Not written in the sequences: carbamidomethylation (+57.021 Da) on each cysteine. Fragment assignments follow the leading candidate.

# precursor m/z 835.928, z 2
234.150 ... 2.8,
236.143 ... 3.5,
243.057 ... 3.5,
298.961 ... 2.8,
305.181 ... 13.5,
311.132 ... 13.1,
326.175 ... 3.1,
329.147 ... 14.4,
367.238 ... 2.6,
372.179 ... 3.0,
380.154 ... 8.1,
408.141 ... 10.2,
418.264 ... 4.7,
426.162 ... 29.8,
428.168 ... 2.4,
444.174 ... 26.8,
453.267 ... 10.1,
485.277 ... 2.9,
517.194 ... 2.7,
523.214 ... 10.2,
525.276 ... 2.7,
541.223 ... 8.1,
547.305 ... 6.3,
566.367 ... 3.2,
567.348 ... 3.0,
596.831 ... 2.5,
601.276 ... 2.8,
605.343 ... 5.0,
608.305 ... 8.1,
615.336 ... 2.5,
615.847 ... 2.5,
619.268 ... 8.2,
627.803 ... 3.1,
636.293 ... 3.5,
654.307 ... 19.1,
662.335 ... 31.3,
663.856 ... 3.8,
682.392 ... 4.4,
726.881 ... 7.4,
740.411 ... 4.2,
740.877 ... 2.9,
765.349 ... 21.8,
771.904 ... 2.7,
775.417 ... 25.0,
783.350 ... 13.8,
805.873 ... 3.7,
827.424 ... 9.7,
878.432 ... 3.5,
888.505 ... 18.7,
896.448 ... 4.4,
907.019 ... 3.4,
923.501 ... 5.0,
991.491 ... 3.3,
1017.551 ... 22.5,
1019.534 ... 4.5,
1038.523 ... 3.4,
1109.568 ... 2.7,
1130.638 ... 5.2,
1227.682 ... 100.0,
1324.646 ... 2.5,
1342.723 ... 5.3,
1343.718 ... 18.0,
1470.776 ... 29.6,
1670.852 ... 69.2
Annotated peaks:
- 305.18: y3
- 418.26: y4
- 547.31: y5
- 662.34: y6
- 775.42: y7
- 888.51: y8
- 1017.55: y9
- 1130.64: y10
- 1227.68: y11
- 1342.72: y12
- 1470.78: y13
- 329.15: b3
- 444.17: b4
- 541.22: b5
- 654.31: b6
- 783.35: b7
- 896.45: b8
- 605.34: y11-H2O²⁺
- 726.88: y13-H2O²⁺
- 311.13: b3-H2O
- 426.16: b4-H2O
- 523.21: b5-H2O
- 636.29: b6-H2O
- 765.35: b7-H2O
- 878.43: b8-H2O
- 991.49: b9-H2O
- 827.42: p-NH3²⁺
- 1670.85: p
- 453.27: internal PIEL
Top candidate: EAQDPIELLDEIASK
Match confidence: 0.99
Mods: none
Bonds covered: 11 of 14
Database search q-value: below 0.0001
Taxon: Caulobacter vibrioides

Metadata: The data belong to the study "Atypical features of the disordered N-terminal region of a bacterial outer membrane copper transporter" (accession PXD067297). Sampled organism(s): Caulobacter vibrioides NA1000. Digestion enzyme: trypsin. The measurements were made on timsTOF Pro.